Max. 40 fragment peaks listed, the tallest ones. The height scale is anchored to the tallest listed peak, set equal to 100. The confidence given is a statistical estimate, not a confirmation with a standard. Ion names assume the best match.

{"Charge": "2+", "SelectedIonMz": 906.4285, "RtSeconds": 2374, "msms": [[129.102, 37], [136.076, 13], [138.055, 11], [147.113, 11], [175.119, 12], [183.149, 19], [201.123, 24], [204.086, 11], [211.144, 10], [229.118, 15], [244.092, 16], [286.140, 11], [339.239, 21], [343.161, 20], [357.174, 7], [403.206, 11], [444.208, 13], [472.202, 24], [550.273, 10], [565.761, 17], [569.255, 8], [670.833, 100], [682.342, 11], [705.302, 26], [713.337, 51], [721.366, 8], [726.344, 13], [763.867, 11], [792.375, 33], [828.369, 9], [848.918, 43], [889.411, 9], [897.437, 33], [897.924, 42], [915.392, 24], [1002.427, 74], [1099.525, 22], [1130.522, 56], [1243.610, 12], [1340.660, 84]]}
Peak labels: 175.119 = y1+ | 403.206 = y4+ | 550.273 = y5+ | 713.337 = y6+ | 828.369 = y7+ | 915.392 = y8+ | 1002.427 = y9+ | 1130.522 = y10+ | 565.761 = y10++ | 1243.610 = y11+ | 1340.660 = y12+ | 670.833 = y12++ | 763.867 = y14++ | 792.375 = y15++ | 848.918 = y16++ | 229.118 = b2+ | 286.140 = b3+ | 343.161 = b4+ | 472.202 = b5+ | 569.255 = b6+ | 682.342 = b7+ | 1099.525 = b11+ | 726.344 = y13-H2O++ | 201.123 = a2+ | 444.208 = a5+ | 897.924 = p-NH3++ | 183.149 = PI-CO internal | 211.144 = PI internal | 244.092 = GGE internal | 339.239 = PIK internal | 357.174 = LGGE internal | 136.076 = imm(Y)
Plausible peptides:
* DLGGEPIKSSDYFGNGR | very high, 99%
Elemental formula: C78H118N22O28; Calculated mass: 1810.8486 Da; Error: -3.4 ppm; Intensity explained: 85%; Bonds covered: 14 of 16; Observed mass: 1810.842 Da

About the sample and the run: Cleaved with trypsin.